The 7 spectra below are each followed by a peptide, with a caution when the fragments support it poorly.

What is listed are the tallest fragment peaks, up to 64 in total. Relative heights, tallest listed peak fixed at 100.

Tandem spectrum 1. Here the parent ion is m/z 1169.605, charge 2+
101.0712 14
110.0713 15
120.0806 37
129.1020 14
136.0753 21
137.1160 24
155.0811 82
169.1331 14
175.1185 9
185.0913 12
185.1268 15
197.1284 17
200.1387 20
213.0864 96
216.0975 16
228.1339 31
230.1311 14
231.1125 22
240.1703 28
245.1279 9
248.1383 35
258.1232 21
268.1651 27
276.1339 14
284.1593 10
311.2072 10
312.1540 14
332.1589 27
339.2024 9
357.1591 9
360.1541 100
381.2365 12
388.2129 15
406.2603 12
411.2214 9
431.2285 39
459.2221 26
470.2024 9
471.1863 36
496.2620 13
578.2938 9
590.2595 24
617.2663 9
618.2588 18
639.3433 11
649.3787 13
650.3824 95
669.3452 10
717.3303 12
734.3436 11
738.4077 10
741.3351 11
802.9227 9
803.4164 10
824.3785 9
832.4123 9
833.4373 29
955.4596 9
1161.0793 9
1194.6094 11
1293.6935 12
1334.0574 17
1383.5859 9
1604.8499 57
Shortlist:
- QFPDFVPVDVNTDTIPFK[Label:13C(6)15N(2)]DK[Label:13C(6)15N(2)] - likely
Explained peaks:
101.0712 → a1
120.0806 → imm F
137.1160 → y1-H2O
248.1383 → a2
258.1232 → b2-H2O
276.1339 → b2
312.1540 → internal PVD
360.1541 → internal FPD
381.2365 → internal PFK[Label:13C(6)15N(2)]
406.2603 → y3
411.2214 → internal VPVD
459.2221 → internal PDFV
470.2024 → b4-H2O
471.1863 → b4-NH3
496.2620 → internal PFK[Label:13C(6)15N(2)]D
617.2663 → b5-H2O
618.2588 → b5-NH3
650.3824 → y5
717.3303 → b6-NH3
734.3436 → b6
802.9227 → y14^2+
1161.0793 → p-NH3^2+
1194.6094 → y10
1293.6935 → y11
1604.8499 → y14

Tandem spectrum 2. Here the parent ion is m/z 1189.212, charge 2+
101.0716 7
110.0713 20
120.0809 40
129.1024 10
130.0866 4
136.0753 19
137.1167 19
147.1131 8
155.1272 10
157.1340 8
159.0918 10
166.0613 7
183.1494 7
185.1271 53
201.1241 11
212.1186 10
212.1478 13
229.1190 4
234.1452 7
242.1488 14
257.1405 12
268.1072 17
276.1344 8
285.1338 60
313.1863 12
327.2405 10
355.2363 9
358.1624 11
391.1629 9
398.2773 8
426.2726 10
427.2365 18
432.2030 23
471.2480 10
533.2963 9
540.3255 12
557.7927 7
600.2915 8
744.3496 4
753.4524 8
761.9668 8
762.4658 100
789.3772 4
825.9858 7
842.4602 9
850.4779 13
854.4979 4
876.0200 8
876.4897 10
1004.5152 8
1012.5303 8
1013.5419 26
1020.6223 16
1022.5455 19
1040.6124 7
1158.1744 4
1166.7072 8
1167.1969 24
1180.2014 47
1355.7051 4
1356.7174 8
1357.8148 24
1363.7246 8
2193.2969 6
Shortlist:
- ALGLAISLDR[Label:13C(6)15N(4)]PHTVLTVIQAIR[Label:13C(6)15N(4)] - very likely
Calculated monoisotopic mass: 2376.4120 Da
Protein match: Transducin beta-like protein 3 (TBL3, Q12788)
Stretches of unproven order: A1-L2, I6-D9, P11-A20
Explained peaks:
101.0716 → imm Q
110.0713 → imm H
157.1340 → a2
185.1271 → b2
242.1488 → b3
313.1863 → internal IQA
327.2405 → a4
355.2363 → b4
398.2773 → a5
426.2726 → b5
753.4524 → y13-H2O^2+
762.4658 → y13^2+
825.9858 → b16-H2O^2+
854.4979 → b9
876.0200 → b17-NH3^2+
1020.6223 → b10
1040.6124 → b20^2+
1180.2014 → p-H2O^2+
1357.8148 → y12
2193.2969 → b21

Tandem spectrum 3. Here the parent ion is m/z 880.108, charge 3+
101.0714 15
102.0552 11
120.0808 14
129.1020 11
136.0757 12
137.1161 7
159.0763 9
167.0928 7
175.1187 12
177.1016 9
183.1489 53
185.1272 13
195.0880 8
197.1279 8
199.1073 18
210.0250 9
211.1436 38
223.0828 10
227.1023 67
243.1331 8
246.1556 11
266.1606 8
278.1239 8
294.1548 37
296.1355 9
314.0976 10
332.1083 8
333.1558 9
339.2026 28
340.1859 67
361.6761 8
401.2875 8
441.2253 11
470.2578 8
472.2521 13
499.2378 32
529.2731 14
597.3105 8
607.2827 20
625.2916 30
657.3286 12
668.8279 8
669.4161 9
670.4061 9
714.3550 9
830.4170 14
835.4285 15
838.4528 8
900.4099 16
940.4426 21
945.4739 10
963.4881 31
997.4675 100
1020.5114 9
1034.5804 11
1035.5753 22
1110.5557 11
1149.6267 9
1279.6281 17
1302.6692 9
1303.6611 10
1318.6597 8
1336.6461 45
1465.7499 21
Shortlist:
- GHTVTEPIQPLEPELPGEGQPE[Carbamidomethyl]AR - likely
- GHTVTEPIQPLEPELPGE[Carbamidomethyl]GQPEAR - long shot
These differ only in where the modification sits.
Explained peaks (first sequence):
101.0714 → imm Q
102.0552 → imm E
167.0928 → a2
175.1187 → y1
195.0880 → b2
246.1556 → y2
278.1239 → b3-H2O
296.1355 → b3
339.2026 → internal PIQ
340.1859 → internal EPI
361.6761 → b7^2+
499.2378 → y9^2+
529.2731 → y4
607.2827 → b6-H2O
625.2916 → b6
657.3286 → y5
668.8279 → y12^2+
714.3550 → y6
835.4285 → b8
900.4099 → y8
945.4739 → b9-H2O
963.4881 → b9
997.4675 → y9
1110.5557 → y10
1302.6692 → b12
1303.6611 → b12 isotope
1336.6461 → y12

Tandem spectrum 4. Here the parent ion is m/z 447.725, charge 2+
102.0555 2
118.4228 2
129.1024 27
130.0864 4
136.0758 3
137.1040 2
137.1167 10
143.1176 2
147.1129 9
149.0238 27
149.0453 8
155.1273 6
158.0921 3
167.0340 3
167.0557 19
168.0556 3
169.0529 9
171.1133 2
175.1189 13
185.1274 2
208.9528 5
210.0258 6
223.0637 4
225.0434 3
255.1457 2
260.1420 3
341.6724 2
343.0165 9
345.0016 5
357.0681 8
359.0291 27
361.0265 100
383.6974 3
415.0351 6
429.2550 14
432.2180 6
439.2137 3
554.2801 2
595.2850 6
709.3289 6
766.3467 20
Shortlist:
- KGNYAE[Carbamidomethyl]R - likely
Explained peaks:
136.0758 → imm Y
158.0921 → y1-NH3
175.1189 → y1
432.2180 → y3
439.2137 → p-NH3^2+
595.2850 → y4
709.3289 → y5
766.3467 → y6

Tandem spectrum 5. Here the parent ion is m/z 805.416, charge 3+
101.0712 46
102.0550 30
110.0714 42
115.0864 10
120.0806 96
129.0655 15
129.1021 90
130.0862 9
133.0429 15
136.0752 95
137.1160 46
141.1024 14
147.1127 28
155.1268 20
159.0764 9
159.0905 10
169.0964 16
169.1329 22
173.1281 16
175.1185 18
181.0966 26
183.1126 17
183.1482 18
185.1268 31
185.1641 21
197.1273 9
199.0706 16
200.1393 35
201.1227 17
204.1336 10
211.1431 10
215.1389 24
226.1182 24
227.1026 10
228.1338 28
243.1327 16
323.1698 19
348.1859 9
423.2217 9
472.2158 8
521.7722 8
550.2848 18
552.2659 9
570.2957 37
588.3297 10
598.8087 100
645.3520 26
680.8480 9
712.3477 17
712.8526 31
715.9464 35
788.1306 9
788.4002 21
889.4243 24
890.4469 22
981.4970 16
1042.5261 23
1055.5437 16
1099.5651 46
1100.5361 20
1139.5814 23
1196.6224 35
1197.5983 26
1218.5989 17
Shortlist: not identified

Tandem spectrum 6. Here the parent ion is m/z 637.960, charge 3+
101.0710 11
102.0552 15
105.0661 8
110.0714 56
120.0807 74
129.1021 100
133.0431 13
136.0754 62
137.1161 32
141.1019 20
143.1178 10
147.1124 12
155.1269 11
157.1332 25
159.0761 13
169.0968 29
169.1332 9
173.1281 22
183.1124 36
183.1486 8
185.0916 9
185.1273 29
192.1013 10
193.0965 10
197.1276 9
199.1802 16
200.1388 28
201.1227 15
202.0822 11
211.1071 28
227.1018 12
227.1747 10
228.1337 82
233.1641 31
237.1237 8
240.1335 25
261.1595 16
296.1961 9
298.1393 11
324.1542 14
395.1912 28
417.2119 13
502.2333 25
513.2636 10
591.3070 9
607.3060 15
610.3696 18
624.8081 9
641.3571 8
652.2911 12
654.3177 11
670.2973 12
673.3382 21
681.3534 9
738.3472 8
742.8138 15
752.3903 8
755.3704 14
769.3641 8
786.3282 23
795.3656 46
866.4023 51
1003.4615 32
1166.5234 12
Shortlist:
- LNLSC[Carbamidomethyl]GTYHAGMSFSTR[Label:13C(6)15N(4)] - near certain
Calculated monoisotopic mass: 1910.8643 Da
Protein match: Bifunctional 3'-5' exonuclease/ATP-dependent helicase WRN (WRN, Q14191)
Stretches of unproven order: L1-N2, C5-T7, S13-T16
Explained peaks:
110.0714 → imm H
120.0807 → imm F
133.0431 → imm C(cam)
136.0754 → imm Y
159.0761 → internal GT
173.1281 → internal LS-CO
183.1124 → internal LS-H2O
185.1273 → y1
200.1388 → a2
201.1227 → internal LS
211.1071 → b2-NH3
228.1337 → b2
502.2333 → y9^2+
607.3060 → y5
738.3472 → y6
742.8138 → y13^2+
786.3282 → y14^2+
795.3656 → y7
866.4023 → y8
1003.4615 → y9
1166.5234 → y10

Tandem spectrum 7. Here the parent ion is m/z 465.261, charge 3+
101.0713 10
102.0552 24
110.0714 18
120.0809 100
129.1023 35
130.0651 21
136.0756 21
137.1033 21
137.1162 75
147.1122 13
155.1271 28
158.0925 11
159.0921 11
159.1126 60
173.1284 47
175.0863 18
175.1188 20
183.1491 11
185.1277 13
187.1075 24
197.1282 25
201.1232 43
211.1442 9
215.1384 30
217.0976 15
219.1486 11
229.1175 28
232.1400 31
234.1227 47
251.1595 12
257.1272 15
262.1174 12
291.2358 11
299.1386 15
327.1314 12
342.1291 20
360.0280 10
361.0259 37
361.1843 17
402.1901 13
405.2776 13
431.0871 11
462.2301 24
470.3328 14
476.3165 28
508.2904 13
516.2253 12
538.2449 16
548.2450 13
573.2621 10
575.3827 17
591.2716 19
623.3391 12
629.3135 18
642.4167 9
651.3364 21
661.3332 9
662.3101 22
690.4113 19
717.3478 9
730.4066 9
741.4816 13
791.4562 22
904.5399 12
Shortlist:
- NFVELTDVANK[Label:13C(6)15N(2)]K[Label:13C(6)15N(2)] - near certain
Calculated monoisotopic mass: 1392.7584 Da
Protein match: Bifunctional 3'-5' exonuclease/ATP-dependent helicase WRN (WRN, Q14191)
Stretches of unproven order: N1-F2
Explained peaks:
102.0552 → imm E
120.0809 → imm F
137.1162 → y1-H2O
155.1271 → y1
234.1227 → a2
262.1174 → b2
291.2358 → y2
361.1843 → b3
405.2776 → y3
476.3165 → y4
508.2904 → y9-H2O^2+
575.3827 → y5
690.4113 → y6
791.4562 → y7
904.5399 → y8

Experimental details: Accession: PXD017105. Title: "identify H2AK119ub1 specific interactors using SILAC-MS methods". Sampled organism(s): Homo sapiens. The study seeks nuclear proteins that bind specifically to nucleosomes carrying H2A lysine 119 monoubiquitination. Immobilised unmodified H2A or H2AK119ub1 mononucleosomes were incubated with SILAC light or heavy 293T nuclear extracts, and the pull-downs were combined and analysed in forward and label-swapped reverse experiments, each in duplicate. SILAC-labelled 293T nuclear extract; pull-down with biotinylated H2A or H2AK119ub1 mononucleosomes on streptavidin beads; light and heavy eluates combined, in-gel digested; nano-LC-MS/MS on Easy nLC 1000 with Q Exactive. Recorded for this sample: strain: HEK293T; material: nuclear extract pull-down; extract: mononucleosome pull-down, in-gel digest; bait: H2AK119ub1 mononucleosome and unmodified H2A mononucleosome mixed. Protease for the digest: trypsin. Run on Q Exactive, fragmented with HCD.